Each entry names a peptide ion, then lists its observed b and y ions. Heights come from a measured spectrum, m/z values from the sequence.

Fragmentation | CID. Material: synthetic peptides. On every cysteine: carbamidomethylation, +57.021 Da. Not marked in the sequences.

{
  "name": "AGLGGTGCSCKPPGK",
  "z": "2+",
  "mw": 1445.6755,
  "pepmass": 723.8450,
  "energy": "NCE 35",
  "mz": [299.1714, 301.1870, 398.2398, 457.2405, 495.7284, 514.2620, 526.3348, 546.2523, 573.7552, 574.7630, 603.2737, 622.2816, 650.7923, 659.8157, 674.2927, 686.3654, 688.3265, 761.3246, 773.3975, 921.3553, 933.4281, 990.4495, 1049.4503, 1091.4972, 1146.5031, 1148.5187, 1205.5402, 1300.5773, 1318.6243],
  "height": [1, 20, 100, 2, 2, 1, 11, 6, 1, 11, 54, 2, 7, 40, 5, 10, 14, 3, 18, 11, 9, 36, 95, 10, 14, 10, 9, 4, 5],
  "ann": ["b4", "y3", "y4", "b6", "y9²⁺", "b7", "y5", "y10²⁺", "b12²⁺", "y11²⁺", "y12²⁺", "b13²⁺", "b14²⁺", "y13²⁺", "b8", "y6", "y14²⁺", "b9", "y7", "b10", "y8", "y9", "b11", "y10", "b12", "y11", "y12", "b14", "y13"]
}

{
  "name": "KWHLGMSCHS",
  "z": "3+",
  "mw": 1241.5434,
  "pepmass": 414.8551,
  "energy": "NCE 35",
  "mz": [226.6239, 243.1088, 245.5894, 283.1659, 311.6766, 339.6203, 377.1969, 396.1624, 403.1394, 420.7129, 452.2405, 464.6918, 490.1714, 500.7282, 557.7315, 565.3245, 569.2577, 621.2119, 622.3460, 678.2334, 791.3174],
  "height": [1, 2, 2, 4, 11, 5, 11, 15, 100, 2, 21, 3, 18, 3, 27, 2, 10, 13, 5, 20, 2],
  "ann": ["b3²⁺", "y2", "y4²⁺", "b4²⁺", "b5²⁺", "y6²⁺", "b6²⁺", "y7²⁺", "y3", "b7²⁺", "b3", "y8²⁺", "y4", "b8²⁺", "y9²⁺", "b4", "b9²⁺", "y5", "b5", "y6", "y7"]
}

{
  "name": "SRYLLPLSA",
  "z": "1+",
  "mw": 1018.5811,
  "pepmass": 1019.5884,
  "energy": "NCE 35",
  "mz": [387.2238, 407.2037, 500.3079, 520.2878, 613.3920, 633.3719, 730.4246, 776.4553, 843.5087, 930.5407, 932.5564],
  "height": [45, 14, 16, 29, 1, 100, 7, 2, 31, 78, 7],
  "ann": ["y4", "b3", "y5", "b4", "y6", "b5", "b6", "y7", "b7", "b8", "y8"]
}

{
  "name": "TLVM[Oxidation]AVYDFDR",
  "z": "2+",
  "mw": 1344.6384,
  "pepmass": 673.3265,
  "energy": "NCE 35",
  "mz": [215.1390, 290.1459, 314.2074, 437.2143, 443.2087, 461.2428, 516.7264, 532.2800, 552.2413, 566.2606, 622.8026, 631.3484, 715.3046, 794.4117, 814.3730, 885.4101, 909.4387, 1032.4456, 1056.5071, 1131.5139, 1171.5339],
  "height": [10, 5, 9, 13, 4, 18, 8, 19, 35, 100, 3, 43, 98, 17, 42, 63, 9, 58, 5, 28, 6],
  "ann": ["b2", "y2", "b3", "y3", "y7²⁺", "b4", "y8²⁺", "b5", "y4", "y9²⁺", "y10²⁺", "b6", "y5", "b7", "y6", "y7", "b8", "y8", "b9", "y9", "b10"]
}

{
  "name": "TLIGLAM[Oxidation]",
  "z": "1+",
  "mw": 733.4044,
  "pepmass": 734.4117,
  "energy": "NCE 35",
  "mz": [237.0903, 328.2231, 350.1744, 385.2445, 407.1959, 498.3286, 520.2800, 569.3657, 633.3640],
  "height": [6, 8, 16, 15, 2, 29, 5, 100, 7],
  "ann": ["y2", "b3", "y3", "b4", "y4", "b5", "y5", "b6", "y6"]
}

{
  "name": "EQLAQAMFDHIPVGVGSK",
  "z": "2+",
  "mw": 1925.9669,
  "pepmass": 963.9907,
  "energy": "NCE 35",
  "mz": [291.1663, 390.2347, 442.2296, 447.2562, 546.3246, 570.2882, 586.2637, 641.3253, 642.8057, 643.3774, 679.3503, 743.3796, 756.4614, 772.3658, 778.8981, 818.9113, 835.4402, 847.4219, 890.9380, 893.5203, 899.4694, 919.4342, 1008.5472, 1034.4612, 1155.6157, 1171.5200, 1284.6041, 1286.6561, 1357.6932, 1480.7253, 1485.7518, 1537.7468, 1556.7889, 1636.8152, 1669.8730, 1693.8367, 1780.8687],
  "height": [4, 2, 3, 14, 2, 4, 1, 4, 2, 100, 3, 3, 14, 4, 8, 1, 18, 2, 7, 21, 6, 9, 16, 5, 27, 20, 87, 24, 25, 13, 9, 3, 7, 17, 2, 3, 2],
  "ann": ["y3", "y4", "b4", "y5", "y6", "b5", "b10²⁺", "b6", "b11²⁺", "y7", "y13²⁺", "y14²⁺", "y8", "b7", "y15²⁺", "b15²⁺", "y16²⁺", "b16²⁺", "b17²⁺", "y9", "y17²⁺", "b8", "y10", "b9", "y11", "b10", "b11", "y12", "y13", "b13", "y14", "b14", "y15", "b15", "y16", "b16", "b17"]
}

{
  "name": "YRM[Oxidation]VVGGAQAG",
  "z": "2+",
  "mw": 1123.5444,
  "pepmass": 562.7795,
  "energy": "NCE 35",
  "mz": [275.1350, 320.1717, 346.1721, 403.1936, 425.7156, 460.2150, 467.2071, 481.2478, 489.7449, 525.2635, 658.3519, 665.3439, 722.3654, 779.3868, 805.3873, 850.4240, 978.4825],
  "height": [3, 2, 2, 3, 7, 21, 6, 5, 63, 100, 1, 40, 6, 5, 2, 12, 7],
  "ann": ["y3", "b2", "y4", "y5", "b8²⁺", "y6", "b3", "y10²⁺", "b9²⁺", "b10²⁺", "y8", "b5", "b6", "b7", "y9", "b8", "b9"]
}

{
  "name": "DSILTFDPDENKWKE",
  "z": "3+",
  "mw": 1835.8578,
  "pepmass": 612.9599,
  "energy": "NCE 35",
  "mz": [203.0663, 316.1503, 417.2112, 429.2344, 523.2511, 530.2820, 580.7646, 590.3297, 654.2988, 677.3505, 704.8226, 761.3646, 792.3774, 817.9067, 845.4096, 1045.4949],
  "height": [2, 15, 1, 14, 15, 10, 9, 4, 42, 1, 83, 100, 1, 27, 3, 2],
  "ann": ["b2", "b3", "y6²⁺", "b4", "y8²⁺", "b5", "y9²⁺", "y4", "y10²⁺", "b6", "y11²⁺", "y12²⁺", "b7", "y13²⁺", "b14²⁺", "y8"]
}

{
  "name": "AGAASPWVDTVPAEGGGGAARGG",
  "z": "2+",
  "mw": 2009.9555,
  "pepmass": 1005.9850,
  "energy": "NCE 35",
  "mz": [602.3005, 641.3042, 659.3220, 740.3726, 788.3646, 827.4026, 855.3995, 859.4017, 870.9186, 906.4372, 939.9583, 941.9557, 956.4472, 968.4690, 1055.5156, 1156.5706, 1271.5974, 1352.6481, 1370.6659, 1653.7980],
  "height": [1, 2, 9, 5, 3, 33, 3, 1, 10, 2, 4, 1, 100, 4, 25, 7, 18, 3, 6, 7],
  "ann": ["y8", "b7", "y9", "b8", "y10", "y18²⁺", "b9", "y11", "y19²⁺", "y20²⁺", "b21²⁺", "y21²⁺", "b10", "b22²⁺", "b11", "y14", "y15", "b14", "y16", "y18"]
}